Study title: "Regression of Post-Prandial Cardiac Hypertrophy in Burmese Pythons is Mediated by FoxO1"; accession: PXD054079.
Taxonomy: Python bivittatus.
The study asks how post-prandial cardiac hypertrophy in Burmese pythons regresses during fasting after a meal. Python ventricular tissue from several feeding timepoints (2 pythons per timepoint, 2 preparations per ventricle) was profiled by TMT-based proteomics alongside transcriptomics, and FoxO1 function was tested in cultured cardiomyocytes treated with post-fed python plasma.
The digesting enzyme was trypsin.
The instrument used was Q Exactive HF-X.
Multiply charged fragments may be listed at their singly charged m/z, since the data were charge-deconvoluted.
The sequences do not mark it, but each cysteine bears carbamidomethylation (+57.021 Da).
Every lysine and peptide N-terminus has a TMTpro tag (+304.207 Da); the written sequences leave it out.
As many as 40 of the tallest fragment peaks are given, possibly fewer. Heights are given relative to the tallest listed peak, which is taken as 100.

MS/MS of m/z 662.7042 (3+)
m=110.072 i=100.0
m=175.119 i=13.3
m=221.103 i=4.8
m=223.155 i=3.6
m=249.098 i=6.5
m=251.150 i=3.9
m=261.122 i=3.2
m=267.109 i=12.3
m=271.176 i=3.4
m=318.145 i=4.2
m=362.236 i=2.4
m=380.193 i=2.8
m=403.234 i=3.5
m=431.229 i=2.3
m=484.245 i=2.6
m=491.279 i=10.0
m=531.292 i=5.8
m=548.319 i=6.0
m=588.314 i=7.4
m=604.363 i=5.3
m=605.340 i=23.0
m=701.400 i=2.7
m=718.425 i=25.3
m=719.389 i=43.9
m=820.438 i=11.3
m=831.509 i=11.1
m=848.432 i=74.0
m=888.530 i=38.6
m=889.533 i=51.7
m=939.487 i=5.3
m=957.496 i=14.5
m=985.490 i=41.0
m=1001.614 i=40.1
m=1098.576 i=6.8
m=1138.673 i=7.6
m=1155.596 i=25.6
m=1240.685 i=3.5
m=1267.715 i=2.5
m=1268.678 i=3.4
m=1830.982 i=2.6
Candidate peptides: {"GELDEHLGILGPYIR": "firm"}
Modified residues: only the fixed ones
Formula: C84[13C]7H145N21[15N]2O26
Calculated monoisotopic mass: 1985.0907 Da
Error: +0.1 ppm
Explained intensity: 89%
Protein: Coagulation factor VIII (F8, A0A9F2WEQ9)
Protein positions: 1490-1504
Measured neutral mass: 1985.091 Da
Explained peaks:
y1 175.12
y4 548.32
y5 605.34
y6 718.43
y7 831.51
y8 888.53
y9 1001.61
y10 1138.67
y11 1267.72
b1 362.24
b2 491.28
b3 604.36
b4 719.39
b5 848.43
b6 985.49
b7 1098.58
b8 1155.60
b9 1268.68
y2-NH3 271.18
y4-NH3 531.29
y5-NH3 588.31
y6-NH3 701.40
b6-H2O(2+) 484.25
a5 820.44
a6 957.50
a9 1240.69
internal HL-CO 223.16
internal EH-H2O 249.10
internal HL 251.15
internal PY 261.12
internal EH 267.11
internal GPY 318.15
internal EHL 380.19
internal LGPY 431.23
imm(H) 110.07